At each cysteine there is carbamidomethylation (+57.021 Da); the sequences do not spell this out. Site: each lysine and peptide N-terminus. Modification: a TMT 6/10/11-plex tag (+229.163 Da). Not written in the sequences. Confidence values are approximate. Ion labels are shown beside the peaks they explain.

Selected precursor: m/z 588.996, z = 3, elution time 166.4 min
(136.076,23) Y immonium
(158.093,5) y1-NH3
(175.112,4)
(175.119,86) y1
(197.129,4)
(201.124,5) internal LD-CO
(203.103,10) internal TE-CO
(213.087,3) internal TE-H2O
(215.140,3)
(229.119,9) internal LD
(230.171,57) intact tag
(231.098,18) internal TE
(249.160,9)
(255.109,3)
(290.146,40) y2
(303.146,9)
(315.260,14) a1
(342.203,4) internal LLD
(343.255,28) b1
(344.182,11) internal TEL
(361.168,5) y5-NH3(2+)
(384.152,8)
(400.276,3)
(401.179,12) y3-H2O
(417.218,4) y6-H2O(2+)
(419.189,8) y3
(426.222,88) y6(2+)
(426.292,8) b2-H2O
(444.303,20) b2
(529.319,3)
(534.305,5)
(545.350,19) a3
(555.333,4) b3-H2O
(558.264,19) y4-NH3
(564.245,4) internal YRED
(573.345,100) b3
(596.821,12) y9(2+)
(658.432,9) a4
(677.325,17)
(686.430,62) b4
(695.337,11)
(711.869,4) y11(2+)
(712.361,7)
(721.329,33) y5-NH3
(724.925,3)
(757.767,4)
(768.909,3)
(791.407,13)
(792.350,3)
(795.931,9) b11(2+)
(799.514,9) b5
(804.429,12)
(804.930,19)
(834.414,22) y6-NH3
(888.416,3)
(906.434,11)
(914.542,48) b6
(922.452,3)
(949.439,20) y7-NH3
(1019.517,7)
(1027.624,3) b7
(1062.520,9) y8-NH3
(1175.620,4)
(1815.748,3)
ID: LTELLDLYREDR
Confidence: 99%
Formula: C75[13C]4H130N19[15N]O25
Monoisotopic mass: 1763.9621 Da
Bond coverage: 10 of 11
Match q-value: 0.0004
From protein: Protein virilizer homolog (VIRMA, Q69YN4)
Residues: 385-396
Species: Homo sapiens
Measured neutral mass: 1763.966 Da
Residues whose order the peaks leave open: Y8-R9

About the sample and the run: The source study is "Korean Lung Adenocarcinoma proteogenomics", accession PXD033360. The sample was taken from Homo sapiens. Sample conditions: material: lung tissue; clinical group: never-smoker lung adenocarcinoma without EGFR or ALK alteration; extract: tryptic peptides, high-pH reversed-phase fraction, global proteome; fraction: 8. The digest was prepared with trypsin. Spectra were recorded on Q Exactive using HCD fragmentation.